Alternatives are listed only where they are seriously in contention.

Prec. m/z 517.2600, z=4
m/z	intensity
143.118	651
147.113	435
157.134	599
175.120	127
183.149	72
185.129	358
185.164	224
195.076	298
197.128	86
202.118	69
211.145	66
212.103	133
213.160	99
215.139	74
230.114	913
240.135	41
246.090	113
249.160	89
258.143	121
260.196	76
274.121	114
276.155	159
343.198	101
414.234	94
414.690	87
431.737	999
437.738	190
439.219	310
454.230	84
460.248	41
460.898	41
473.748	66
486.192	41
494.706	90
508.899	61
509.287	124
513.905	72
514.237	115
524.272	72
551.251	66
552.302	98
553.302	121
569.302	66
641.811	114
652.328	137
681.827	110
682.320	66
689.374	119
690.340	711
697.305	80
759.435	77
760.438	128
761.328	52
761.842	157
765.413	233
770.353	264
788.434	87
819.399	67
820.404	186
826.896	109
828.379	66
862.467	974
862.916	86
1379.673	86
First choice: TQIAIC[+57.0215]PNNHEVHIYEK
Conf.: 99%
Elemental formula: C90H140N26O28S | Calculated monoisotopic mass: 2065.0051 Da | Error: +2.8 ppm | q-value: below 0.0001 | From protein: Actin-related protein 2/3 complex subunit 1B (ARPC1B, O15143) | Location: 21-37 | Protein's organism: Homo sapiens | Residues the ladder does not order: T1-Q2, N8-E11, V12-H13
Peak identities: 147.11 (y1), 276.16 (y2), 439.22 (y3), 552.30 (y4), 788.43 (y6), 641.81 (y10²⁺), 1379.67 (y11), 690.34 (y11²⁺), 770.35 (y12²⁺), 513.91 (y12³⁺), 826.90 (y13²⁺), 230.11 (b2), 343.20 (b3), 414.23 (b4), 258.14 (y2-H2O), 681.83 (y11-NH3²⁺), 761.84 (y12-NH3²⁺), 212.10 (b2-H2O), 202.12 (a2), 514.24 (y12³⁺ M+1)

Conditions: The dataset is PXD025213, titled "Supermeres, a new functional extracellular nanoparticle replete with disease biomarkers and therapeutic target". Organism: Homo sapiens. Enzymatic digestion was performed using trypsin. Precursors were fragmented using HCD; instrument: Q Exactive Plus.